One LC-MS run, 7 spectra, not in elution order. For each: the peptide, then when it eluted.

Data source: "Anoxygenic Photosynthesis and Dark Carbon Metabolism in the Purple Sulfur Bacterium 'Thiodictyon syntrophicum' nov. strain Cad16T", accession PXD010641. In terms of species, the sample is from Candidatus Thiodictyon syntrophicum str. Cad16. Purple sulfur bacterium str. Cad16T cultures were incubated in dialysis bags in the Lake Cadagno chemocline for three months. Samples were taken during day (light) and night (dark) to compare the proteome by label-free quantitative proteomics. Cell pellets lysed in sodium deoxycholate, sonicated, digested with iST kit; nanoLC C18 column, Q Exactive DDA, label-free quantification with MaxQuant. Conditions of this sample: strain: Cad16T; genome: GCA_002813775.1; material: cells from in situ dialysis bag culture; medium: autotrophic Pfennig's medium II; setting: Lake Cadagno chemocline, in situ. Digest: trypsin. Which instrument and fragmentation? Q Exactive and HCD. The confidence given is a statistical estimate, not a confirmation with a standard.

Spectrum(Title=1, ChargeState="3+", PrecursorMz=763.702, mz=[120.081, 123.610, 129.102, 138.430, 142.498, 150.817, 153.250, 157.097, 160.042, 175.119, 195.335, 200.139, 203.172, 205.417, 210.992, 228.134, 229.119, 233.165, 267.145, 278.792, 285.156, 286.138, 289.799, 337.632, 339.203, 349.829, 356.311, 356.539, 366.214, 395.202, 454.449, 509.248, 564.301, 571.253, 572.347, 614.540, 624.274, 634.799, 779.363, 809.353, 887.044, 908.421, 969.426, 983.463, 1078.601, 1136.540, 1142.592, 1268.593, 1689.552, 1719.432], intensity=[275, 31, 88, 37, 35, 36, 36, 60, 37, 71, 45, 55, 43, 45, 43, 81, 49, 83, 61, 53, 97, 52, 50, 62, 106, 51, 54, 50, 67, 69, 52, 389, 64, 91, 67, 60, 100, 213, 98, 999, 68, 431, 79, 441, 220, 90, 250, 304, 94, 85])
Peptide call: LIHGNDEFGVADLVGQDNGYR
Estimated confidence: 0.99
Labelled peaks: 175.12 is y1+ +R, 395.20 is y3+ +GY, 509.25 is y4+ +N, 624.27 is y5+ +D, 809.35 is y7+ +GQ, 908.42 is y8+ +V, 1136.54 is y10+ +DL, 779.36 is b7+, 983.46 is b9+ +FG, 1268.59 is b12+ +VAD, 634.80 is b12++, 129.10 is internal GV-CO, 157.10 is internal GV, 228.13 is internal GVA, 229.12 is internal DL, 285.16 is internal VGQ, 286.14 is internal VAD, 120.08 is imm. F
RT (min): 67.6

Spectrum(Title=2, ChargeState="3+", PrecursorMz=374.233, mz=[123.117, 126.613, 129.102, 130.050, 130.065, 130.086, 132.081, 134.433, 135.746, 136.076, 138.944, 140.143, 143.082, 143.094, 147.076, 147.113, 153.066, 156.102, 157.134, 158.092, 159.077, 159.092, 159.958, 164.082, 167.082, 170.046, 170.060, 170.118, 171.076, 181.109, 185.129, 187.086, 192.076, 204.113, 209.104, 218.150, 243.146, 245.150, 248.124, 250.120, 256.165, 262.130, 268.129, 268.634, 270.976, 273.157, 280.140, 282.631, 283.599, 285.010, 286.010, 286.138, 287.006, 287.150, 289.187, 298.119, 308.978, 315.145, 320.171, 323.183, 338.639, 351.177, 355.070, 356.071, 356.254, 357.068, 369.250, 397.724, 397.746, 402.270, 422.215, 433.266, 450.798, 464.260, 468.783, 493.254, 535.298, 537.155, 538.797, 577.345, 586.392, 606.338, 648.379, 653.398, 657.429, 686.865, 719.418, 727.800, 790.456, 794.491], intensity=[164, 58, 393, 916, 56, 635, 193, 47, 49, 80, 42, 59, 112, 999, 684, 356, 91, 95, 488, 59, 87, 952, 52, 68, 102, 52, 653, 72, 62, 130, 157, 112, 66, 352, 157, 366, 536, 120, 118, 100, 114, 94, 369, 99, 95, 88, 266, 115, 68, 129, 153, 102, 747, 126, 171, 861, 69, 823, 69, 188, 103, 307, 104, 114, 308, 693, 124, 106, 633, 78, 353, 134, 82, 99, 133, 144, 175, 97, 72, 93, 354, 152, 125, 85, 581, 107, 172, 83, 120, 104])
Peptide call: LAAAHAALLAAK
Estimated confidence: 0.99
Labelled peaks: 147.11 is y1+ +K, 218.15 is y2+ +A, 289.19 is y3+ +A, 402.27 is y4+ +L, 586.39 is y6+ +AL, 657.43 is y7+ +A, 794.49 is y8+ +H, 397.75 is y8++, 433.27 is y9++ +A, 468.78 is y10++ +A, 185.13 is b2+ +LA, 256.17 is b3+ +A, 464.26 is b5+ +AH, 535.30 is b6+ +A, 606.34 is b7+ +A, 719.42 is b8+ +L, 129.10 is y1-H2O+, 130.09 is y1-NH3+, 157.13 is a2+, 280.14 is internal AAH, 351.18 is internal AAAH, 369.25 is internal AALL
RT (min): 27.8

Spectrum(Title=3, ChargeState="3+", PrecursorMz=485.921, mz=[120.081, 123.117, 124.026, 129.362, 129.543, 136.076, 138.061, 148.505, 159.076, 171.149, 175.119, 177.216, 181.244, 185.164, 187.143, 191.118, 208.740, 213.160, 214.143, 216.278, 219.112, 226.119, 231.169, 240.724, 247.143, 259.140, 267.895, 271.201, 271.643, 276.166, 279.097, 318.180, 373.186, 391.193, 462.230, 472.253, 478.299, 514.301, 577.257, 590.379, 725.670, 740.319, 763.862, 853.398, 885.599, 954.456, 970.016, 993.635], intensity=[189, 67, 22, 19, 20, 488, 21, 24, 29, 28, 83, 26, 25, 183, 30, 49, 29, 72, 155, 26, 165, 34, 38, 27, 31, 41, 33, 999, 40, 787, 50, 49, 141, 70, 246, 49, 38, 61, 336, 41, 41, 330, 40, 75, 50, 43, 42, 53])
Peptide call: IVFAATIYDADTR
Estimated confidence: 0.99
Labelled peaks: 175.12 is y1+ +R, 276.17 is y2+ +T, 391.19 is y3+ +D, 462.23 is y4+ +A, 577.26 is y5+ +D, 740.32 is y6+ +Y, 853.40 is y7+ +I, 954.46 is y8+ +T, 213.16 is b2+ +IV, 259.14 is y2-NH3+, 373.19 is y3-H2O+, 185.16 is a2+, 191.12 is internal FA-CO, 219.11 is internal FA, 247.14 is internal VF, 279.10 is internal YD, 318.18 is internal VFA, 120.08 is imm. F, 136.08 is imm. Y
RT (min): 68.4

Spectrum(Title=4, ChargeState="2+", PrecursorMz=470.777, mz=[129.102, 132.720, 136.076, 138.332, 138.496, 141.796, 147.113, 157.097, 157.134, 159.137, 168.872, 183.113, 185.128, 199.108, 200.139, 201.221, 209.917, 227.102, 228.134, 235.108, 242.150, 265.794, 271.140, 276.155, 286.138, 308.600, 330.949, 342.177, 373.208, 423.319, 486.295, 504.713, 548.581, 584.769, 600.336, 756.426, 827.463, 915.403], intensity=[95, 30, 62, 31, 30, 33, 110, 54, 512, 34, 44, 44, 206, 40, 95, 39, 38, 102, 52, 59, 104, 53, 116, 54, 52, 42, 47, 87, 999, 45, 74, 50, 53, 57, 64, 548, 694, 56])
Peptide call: IAGVNIPEK
Estimated confidence: 0.99
Labelled peaks: 147.11 is y1+ +K, 276.16 is y2+ +E, 373.21 is y3+ +P, 486.30 is y4+ +I, 600.34 is y5+ +N, 756.43 is y7+ +GV, 827.46 is y8+ +A, 185.13 is b2+ +IA, 242.15 is b3+ +G, 129.10 is y1-H2O+, 157.13 is a2+, 157.10 is internal GV, 199.11 is internal PE-CO, 200.14 is internal NI-CO, 227.10 is internal PE, 228.13 is internal NI, 271.14 is internal GVN, 342.18 is internal AGVN
RT (min): 38.8

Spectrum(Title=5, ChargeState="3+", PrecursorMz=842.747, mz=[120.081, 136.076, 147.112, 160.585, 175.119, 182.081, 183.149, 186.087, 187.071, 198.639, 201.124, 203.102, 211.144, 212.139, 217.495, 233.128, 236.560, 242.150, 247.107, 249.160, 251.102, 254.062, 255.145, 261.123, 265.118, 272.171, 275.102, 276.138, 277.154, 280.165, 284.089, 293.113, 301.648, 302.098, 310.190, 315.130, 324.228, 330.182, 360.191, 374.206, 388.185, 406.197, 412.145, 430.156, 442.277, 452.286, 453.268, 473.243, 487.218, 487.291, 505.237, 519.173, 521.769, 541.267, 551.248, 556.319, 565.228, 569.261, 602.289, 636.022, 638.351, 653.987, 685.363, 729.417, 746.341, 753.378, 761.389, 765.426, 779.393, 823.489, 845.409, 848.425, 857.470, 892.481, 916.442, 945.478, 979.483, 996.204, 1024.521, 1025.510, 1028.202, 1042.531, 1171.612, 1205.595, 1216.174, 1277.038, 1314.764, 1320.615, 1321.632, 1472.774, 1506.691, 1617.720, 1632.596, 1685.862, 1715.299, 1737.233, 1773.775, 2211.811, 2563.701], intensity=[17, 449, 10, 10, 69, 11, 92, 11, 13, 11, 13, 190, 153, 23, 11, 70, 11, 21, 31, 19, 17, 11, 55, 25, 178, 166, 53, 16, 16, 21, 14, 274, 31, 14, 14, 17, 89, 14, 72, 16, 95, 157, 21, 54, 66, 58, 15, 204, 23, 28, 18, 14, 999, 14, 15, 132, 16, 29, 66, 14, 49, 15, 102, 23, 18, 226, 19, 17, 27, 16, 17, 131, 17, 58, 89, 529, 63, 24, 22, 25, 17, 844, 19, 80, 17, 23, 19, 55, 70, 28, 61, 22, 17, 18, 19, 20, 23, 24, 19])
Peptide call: EYLYPLIQGEDYPPYENGLPR
Estimated confidence: 0.99
Labelled peaks: 175.12 is y1+ +R, 272.17 is y2+ +P, 442.28 is y4+ +GL, 556.32 is y5+ +N, 685.36 is y6+ +E, 848.43 is y7+ +Y, 945.48 is y8+ +P, 473.24 is y8++, 1042.53 is y9+ +P, 521.77 is y9++, 1205.60 is y10+ +Y, 1320.62 is y11+ +D, 1506.69 is y13+ +GE, 979.48 is y17++, 293.11 is b2+ +EY, 406.20 is b3+ +L, 569.26 is b4+ +Y, 779.39 is b6+ +PL, 892.48 is b7+ +I, 1321.63 is b11+, 255.15 is y2-NH3+, 1024.52 is y9-H2O+, 1025.51 is y9-NH3+, 1617.72 is y14-NH3+, 275.10 is b2-H2O+, 388.19 is b3-H2O+, 551.25 is b4-H2O+, 761.39 is b6-H2O+, 265.12 is a2+, 541.27 is a4+, 183.15 is internal PL-CO, 186.09 is internal QG, 187.07 is internal GE, 211.14 is internal PL, 233.13 is internal YP-CO, 242.15 is internal IQ, 249.16 is internal YL-CO, 261.12 is internal YP, 277.15 is internal YL, 284.09 is internal GED-H2O, 302.10 is internal GED, 315.13 is internal QGE, 324.23 is internal PLI, 374.21 is internal LYP, 430.16 is internal QGED, 452.29 is internal PLIQ, 487.22 is internal PPYE, 487.29 is internal LYPL, 638.35 is internal PLIQGE, 136.08 is imm. Y
RT (min): 90.3

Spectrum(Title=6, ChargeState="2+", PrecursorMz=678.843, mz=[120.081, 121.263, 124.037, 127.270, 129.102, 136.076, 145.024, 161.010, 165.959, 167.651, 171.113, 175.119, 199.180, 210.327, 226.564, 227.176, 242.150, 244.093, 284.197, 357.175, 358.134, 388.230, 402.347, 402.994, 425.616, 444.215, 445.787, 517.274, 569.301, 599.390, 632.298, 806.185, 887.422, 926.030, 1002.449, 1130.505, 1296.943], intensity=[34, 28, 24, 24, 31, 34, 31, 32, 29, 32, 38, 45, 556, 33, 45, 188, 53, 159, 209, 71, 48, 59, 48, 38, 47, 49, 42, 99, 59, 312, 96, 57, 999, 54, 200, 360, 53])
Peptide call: LLGADPSADEAAAR
Estimated confidence: 0.99
Labelled peaks: 175.12 is y1+ +R, 388.23 is y4+ +AAA, 517.27 is y5+ +E, 632.30 is y6+ +D, 887.42 is y9+ +PSA, 444.22 is y9++, 1002.45 is y10+ +D, 1130.51 is y12+ +GA, 227.18 is b2+ +LL, 284.20 is b3+ +G, 199.18 is a2+, 171.11 is internal LG, 242.15 is internal LGA, 244.09 is internal GAD, 357.18 is internal LGAD
RT (min): 40.3

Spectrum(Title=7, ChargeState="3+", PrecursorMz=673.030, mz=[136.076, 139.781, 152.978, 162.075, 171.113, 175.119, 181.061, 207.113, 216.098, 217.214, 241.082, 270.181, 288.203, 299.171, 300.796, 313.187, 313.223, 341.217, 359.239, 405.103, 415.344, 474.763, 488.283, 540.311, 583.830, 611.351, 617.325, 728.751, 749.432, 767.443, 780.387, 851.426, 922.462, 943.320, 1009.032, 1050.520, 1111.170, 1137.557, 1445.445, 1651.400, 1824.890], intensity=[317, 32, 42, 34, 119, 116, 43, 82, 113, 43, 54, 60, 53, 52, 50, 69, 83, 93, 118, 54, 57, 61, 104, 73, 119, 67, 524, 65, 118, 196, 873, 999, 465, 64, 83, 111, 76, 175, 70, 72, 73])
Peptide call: LGVAAQGLGISQAAYEEALR
Estimated confidence: 0.99
Labelled peaks: 175.12 is y1+ +R, 288.20 is y2+ +L, 359.24 is y3+ +A, 488.28 is y4+ +E, 617.33 is y5+ +E, 780.39 is y6+ +Y, 851.43 is y7+ +A, 922.46 is y8+ +A, 1050.52 is y9+ +Q, 1137.56 is y10+ +S, 171.11 is b2+ +LG, 270.18 is b3+ +V, 341.22 is b4+ +A, 540.31 is b6+ +AQ, 767.44 is b9+ +GLG, 749.43 is b9-H2O+, 313.22 is a4+, 1009.03 is precursor++, 216.10 is internal SQ, 299.17 is internal QGL, 136.08 is imm. Y
RT (min): 78.5